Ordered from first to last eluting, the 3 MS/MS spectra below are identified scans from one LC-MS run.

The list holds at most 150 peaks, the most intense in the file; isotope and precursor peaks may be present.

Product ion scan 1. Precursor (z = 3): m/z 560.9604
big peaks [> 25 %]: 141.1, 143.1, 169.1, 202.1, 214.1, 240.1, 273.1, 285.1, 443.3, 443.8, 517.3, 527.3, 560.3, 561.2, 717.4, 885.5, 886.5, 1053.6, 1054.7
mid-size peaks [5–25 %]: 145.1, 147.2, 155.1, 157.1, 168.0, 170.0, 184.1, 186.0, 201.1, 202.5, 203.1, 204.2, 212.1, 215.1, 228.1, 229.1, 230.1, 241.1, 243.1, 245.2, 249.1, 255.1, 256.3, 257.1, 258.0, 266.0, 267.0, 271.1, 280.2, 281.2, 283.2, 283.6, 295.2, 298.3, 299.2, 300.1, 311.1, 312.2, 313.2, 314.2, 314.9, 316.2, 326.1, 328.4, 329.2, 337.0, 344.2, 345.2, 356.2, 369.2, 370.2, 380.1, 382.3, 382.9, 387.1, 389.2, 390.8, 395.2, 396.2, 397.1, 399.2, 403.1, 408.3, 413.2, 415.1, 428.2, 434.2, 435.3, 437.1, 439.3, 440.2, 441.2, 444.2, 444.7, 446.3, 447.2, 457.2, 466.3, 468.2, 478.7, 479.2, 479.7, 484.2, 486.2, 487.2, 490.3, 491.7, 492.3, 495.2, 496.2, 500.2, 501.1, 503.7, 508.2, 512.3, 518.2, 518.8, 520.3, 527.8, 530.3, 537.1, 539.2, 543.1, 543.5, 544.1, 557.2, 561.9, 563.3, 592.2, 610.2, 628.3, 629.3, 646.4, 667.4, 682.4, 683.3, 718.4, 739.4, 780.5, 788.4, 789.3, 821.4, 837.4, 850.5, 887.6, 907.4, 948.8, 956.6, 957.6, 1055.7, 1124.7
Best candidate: SGGAAAAAAPAPAAEAGGKGK
Confidence: secure, 99%
Runners-up: nothing close
Modifications: none; Protein's organism: Chlamydomonas reinhardtii
Explained peaks:
- y10, 885.5
- y12, 1053.6
- y10 2+, 443.3
- b3, 202.1
- y10 iso1, 886.5
- y6, 517.3
- y8, 717.4
- y12 iso1, 1054.7
- y12 2+, 527.3
- b4, 273.1
- y9, 788.4
- y5, 446.3
- a4, 245.2
- b5, 344.2
- b2, 145.1
- b7, 486.2
- b4-H2O, 255.1
- a5, 316.2
- b9, 628.3
- y7, 646.4
- y11, 956.6
- b8, 557.2
- b5-H2O, 326.1
- y11 2+, 478.7
- y2, 204.2
- y8 iso1, 718.4
- y9 iso1, 789.3
- b7-H2O, 468.2
- b6, 415.1
- b19 2+, 739.4
- b8-H2O, 539.2
- y13, 1124.7
- y1, 147.2
- y5 iso1, 447.2
- y5-H2O, 428.2
- y4, 389.2

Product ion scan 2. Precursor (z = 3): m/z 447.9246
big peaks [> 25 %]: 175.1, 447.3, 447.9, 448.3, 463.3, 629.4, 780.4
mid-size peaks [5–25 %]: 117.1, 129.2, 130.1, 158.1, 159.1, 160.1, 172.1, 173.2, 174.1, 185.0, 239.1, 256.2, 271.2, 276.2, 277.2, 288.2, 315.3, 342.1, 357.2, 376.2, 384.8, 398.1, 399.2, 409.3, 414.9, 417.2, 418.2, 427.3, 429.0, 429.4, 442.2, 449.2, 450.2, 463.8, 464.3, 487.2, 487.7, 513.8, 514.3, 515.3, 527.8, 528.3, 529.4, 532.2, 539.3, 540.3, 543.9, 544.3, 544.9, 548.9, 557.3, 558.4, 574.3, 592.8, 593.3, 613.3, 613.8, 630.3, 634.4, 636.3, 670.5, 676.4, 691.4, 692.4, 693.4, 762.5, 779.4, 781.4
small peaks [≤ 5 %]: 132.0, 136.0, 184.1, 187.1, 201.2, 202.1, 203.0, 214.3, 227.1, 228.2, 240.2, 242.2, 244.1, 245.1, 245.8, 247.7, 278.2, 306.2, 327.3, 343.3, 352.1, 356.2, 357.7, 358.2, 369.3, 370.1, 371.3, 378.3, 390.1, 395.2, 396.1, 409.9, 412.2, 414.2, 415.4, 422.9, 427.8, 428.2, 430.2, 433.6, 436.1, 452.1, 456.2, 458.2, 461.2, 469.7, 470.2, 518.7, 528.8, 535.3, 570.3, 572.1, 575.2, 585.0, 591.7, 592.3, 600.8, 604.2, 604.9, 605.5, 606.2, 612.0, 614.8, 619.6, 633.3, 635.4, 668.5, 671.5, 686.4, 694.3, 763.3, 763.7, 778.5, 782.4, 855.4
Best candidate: VRITSRPDELR
Confidence: secure, 99%
Runners-up: nothing close
Modifications: none; Protein's organism: Chlamydomonas reinhardtii
Explained peaks:
- y1, 175.1
- y5, 629.4
- b8 2+, 463.3
- y2, 288.2
- y3, 417.2
- y9 2+, 543.9
- y5 2+, 315.3
- y8 2+, 487.2
- b5, 557.3
- b9 2+, 527.8
- b6 2+, 357.2
- y5 iso1, 630.3
- b2, 256.2
- y3 iso1, 418.2
- b4, 470.2
- b3, 369.3

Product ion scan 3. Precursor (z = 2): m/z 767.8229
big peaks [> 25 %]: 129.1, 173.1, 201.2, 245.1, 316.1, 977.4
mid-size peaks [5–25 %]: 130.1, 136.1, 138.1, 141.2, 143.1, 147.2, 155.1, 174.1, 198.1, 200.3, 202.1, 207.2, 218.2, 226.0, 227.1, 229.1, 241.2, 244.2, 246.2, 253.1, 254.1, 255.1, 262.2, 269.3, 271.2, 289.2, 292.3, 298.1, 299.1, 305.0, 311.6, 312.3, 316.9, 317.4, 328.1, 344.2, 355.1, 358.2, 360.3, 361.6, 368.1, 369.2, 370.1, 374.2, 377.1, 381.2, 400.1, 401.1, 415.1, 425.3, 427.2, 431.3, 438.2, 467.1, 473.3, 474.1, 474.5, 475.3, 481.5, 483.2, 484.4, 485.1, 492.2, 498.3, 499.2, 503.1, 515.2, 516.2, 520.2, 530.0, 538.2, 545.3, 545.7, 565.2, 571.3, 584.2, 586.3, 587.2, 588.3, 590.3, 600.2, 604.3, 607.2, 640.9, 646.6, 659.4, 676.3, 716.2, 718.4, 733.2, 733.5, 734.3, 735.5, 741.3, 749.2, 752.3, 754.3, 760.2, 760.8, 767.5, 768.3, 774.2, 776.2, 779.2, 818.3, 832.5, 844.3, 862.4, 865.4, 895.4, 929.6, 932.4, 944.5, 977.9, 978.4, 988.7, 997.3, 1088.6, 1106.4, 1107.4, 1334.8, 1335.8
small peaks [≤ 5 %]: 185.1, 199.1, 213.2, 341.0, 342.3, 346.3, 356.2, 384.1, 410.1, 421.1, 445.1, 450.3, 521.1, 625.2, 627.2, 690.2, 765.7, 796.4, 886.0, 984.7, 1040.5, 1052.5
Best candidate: AEDLEDEEEDAAAK
Confidence: secure, 99%
Runners-up: nothing close
Modifications: none; Protein's organism: Chlamydomonas reinhardtii
Explained peaks:
- b2, 201.2
- b3, 316.1
- y1-H2O, 129.1
- a2, 173.1
- y9, 977.4
- y4, 360.3
- y5, 475.3
- y10, 1106.4
- y2, 218.2
- y8, 862.4
- y6, 604.3
- y7-H2O 2+, 358.2
- b3-H2O, 298.1
- y1, 147.2
- y3, 289.2
- y10 iso1, 1107.4
- y6-NH3, 587.2
- y3-H2O, 271.2
- y6-H2O, 586.3
- y4-H2O, 342.3

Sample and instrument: Source species: Chlamydomonas reinhardtii. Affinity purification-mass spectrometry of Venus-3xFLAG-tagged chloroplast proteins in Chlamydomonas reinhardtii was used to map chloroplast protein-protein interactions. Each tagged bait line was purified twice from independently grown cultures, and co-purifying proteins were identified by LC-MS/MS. Recorded for this sample: material: cells; genotype: expressing Venus-3xFLAG-tagged chloroplast protein; treatment: anti-FLAG affinity purification; medium: TP medium, air bubbling, 150 umol photons m-2 s-1 light; extract: FLAG pull-down eluate, in-gel tryptic digest. The digest was prepared with trypsin. What were the spectra measured on? Orbitrap Fusion Lumos. The fragment scans are low resolution (about ±0.5 m/z).